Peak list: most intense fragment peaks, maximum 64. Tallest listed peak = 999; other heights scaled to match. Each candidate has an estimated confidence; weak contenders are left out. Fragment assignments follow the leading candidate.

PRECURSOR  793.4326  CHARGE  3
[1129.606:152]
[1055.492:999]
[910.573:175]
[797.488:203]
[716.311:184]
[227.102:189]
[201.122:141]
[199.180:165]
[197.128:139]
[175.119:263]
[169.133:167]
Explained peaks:
175.119 → y1
716.311 → y6
1055.492 → y9
797.488 → b8
910.573 → b9
169.133 → b3-H2O(2+)
201.122 → int(SL)
227.102 → int(PE)
Plausible peptides:
- KLINSLAGLITAGAPEISDMHAR, probability 60%
- anything else, probability 40%
Measured neutral mass: 2377.276 Da

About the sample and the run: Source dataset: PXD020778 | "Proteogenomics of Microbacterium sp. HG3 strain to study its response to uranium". Sample species: Microbacterium sp. Proteolytic enzyme: trypsin. Instrument = Q Exactive HF.